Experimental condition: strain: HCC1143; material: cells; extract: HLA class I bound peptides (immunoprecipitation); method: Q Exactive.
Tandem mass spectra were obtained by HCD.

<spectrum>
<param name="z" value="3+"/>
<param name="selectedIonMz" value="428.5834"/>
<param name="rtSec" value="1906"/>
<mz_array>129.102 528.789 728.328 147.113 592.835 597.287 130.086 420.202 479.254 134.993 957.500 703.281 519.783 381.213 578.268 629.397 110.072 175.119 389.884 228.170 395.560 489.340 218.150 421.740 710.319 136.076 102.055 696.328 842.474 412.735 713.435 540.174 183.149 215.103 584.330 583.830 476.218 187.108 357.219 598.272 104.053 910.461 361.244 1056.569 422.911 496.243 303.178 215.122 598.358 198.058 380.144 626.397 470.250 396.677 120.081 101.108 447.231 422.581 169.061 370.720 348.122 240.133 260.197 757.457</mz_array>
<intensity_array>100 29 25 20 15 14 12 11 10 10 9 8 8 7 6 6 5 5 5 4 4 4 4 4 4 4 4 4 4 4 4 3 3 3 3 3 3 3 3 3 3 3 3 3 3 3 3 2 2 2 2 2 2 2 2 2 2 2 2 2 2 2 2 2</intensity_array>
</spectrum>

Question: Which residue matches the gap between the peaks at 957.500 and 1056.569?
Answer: A residue mass of 99.068, that of valine (V), matches the observed gap of 99.069.

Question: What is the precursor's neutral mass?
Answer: 1282.728 Da, obtained as 3 × (m/z − 1.00728).

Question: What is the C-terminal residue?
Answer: Lysine, i.e. K.

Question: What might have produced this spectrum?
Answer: VKVDESHKTIK
Estimated confidence: high
Competing matches: -

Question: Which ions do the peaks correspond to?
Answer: 101.11 (imm K), 102.06 (imm E), 110.07 (imm H), 129.10 (y_1-H2O+), 130.09 (y_1-NH3+), 147.11 (y_1+), 228.17 (b_2+), 260.20 (y_2+), 357.22 (y_6++), 361.24 (y_3+), 395.56 (y_10+++), 412.74 (y_7-H2O++), 421.74 (y_7++), 422.58 (parent-H2O+++), 422.91 (parent-NH3+++), 470.25 (y_8-H2O++), 479.25 (y_8++), 489.34 (y_4+), 519.78 (y_9-H2O++), 528.79 (y_9++), 583.83 (y_10-H2O++), 584.33 (y_10-H2O++ 13C), 592.84 (y_10++), 626.40 (y_5+), 713.44 (y_6+), 842.47 (y_7+), 957.50 (y_8+), 1056.57 (y_9+)
Further peaks fit a co-eluting peptide: KMTDYAK (2+, m/z 428.72): 218.15 (y_2+), 381.21 (y_3+), 476.22 (b_4+), 496.24 (y_4+), 597.29 (y_5+), 710.32 (b_6+), 728.33 (y_6+)